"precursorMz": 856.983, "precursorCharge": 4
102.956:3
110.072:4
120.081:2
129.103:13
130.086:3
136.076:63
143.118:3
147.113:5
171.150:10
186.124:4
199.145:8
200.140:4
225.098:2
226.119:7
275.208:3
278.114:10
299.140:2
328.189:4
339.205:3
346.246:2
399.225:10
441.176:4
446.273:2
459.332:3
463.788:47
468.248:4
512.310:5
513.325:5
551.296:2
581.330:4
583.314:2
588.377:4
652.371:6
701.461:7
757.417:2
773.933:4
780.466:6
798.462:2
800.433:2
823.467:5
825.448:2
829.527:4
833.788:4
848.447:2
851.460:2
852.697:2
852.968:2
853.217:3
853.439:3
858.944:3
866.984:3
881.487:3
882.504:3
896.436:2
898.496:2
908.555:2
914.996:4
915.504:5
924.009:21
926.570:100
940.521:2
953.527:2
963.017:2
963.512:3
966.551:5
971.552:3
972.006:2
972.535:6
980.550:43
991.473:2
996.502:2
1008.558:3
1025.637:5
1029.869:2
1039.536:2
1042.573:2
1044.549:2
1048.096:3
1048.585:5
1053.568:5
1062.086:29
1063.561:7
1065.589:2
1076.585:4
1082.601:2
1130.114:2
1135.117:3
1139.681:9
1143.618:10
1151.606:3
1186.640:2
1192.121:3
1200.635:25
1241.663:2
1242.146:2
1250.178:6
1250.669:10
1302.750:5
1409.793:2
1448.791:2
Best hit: VVEAIKNQAETLIHVSNIYYNVPQIELAKK
Confidence: 99%
Calculated mass: 3423.8766 Da; Matched intensity: 83%; Cleavages seen: 24 of 29; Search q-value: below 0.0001; Protein: Acetylornithine aminotransferase (argD, Q6LY90); Protein positions: 63-92; Taxon: Methanococcus maripaludis; Residues the ladder does not order: K6-Q8, T11-I13
Annotated peaks:
Imm-H 110.07
y1-H2O 129.10
y1-NH3 130.09
Imm-Y 136.08
y1 147.11
a2 171.15
b2 199.15
int(AK) 200.14
int(PQ) 226.12
y2 275.21
int(YN) 278.11
b3 328.19
int(PQI) 339.21
y3 346.25
b4 399.23
int(YYN) 441.18
y4 459.33
y8++ 463.79
int(PQIE) 468.25
b5 512.31
y9++ 513.33
int(PQIEL) 581.33
b11-H2O++ 583.31
y5 588.38
int(PQIELA) 652.37
y6 701.46
b14++ 773.93
b15++ 823.47
y7 829.53
b22+++ 833.79
b16++ 866.98
y15-H2O++ 881.49
b8 882.50
y8-H2O 908.56
b17-H2O++ 915.00
b17-NH3++ 915.50
b17++ 924.01
y8 926.57
b9 953.53
b18-H2O++ 971.55
b18++ 980.55
y17++ 1008.56
y9 1025.64
b19-NH3++ 1053.57
b19++ 1062.09
b10 1082.60
b20-NH3++ 1135.12
y10 1139.68
b20++ 1143.62
b21-NH3++ 1192.12
b21++ 1200.64
b22-NH3++ 1241.66
b22++ 1250.18
b22++ isotope 1250.67
y11 1302.75
b13 1409.79
y12-NH3 1448.79

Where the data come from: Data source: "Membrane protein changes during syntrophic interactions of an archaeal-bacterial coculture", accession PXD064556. Species listed for the study: Nitratidesulfovibrio vulgaris str. Hildenborough and Methanococcus maripaludis S2. Digested with trypsin. Fragmentation: HCD; instrument: Orbitrap Exploris 480.